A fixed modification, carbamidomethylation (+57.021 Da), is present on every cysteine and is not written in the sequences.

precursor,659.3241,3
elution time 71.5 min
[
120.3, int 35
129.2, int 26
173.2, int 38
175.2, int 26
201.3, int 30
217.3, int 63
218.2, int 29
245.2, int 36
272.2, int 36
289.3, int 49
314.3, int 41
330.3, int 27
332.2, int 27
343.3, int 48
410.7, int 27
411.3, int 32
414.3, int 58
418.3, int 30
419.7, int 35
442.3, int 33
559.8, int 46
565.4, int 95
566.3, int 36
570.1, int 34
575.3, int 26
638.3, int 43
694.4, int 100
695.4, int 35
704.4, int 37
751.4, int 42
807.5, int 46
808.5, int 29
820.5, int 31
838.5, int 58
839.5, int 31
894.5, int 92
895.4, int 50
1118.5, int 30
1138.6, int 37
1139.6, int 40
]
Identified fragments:
120.3: imm(F)
175.2: y1
289.3: y2
410.7: b7-H2O++
411.3: a3
418.3: y3
565.4: y4
566.3: y4 isotope
570.1: y9++
638.3: b5
694.4: y5
695.4: y5 isotope
751.4: b6
807.5: y6
808.5: y6 isotope
820.5: b7-H2O
838.5: b7
839.5: b7 isotope
894.5: y7
895.4: y7 isotope
1138.6: y9
Possible sequences:
#1 KYM(+15.99)AQISPFSLEFENR: 0.99
Modified residues: oxidation on M3
Calculated monoisotopic mass: 1974.9509 Da
Precursor error: -0.2 ppm
Intensity explained: 58%
Bonds covered: 10 of 15
Protein's organism: Salmonella phage
Neutral mass: 1974.950 Da

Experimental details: Biological source: Salmonella phage SPN3US. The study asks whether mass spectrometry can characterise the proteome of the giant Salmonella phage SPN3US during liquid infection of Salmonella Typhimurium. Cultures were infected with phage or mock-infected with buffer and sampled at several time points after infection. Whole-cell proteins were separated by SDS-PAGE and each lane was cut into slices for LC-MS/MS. Sample conditions: material: cells; medium: M9CA medium with glucose. The peptides come from proteins digested with trypsin. The measurements were made on Orbitrap Fusion Lumos. Fragment tolerance: 0.5 m/z.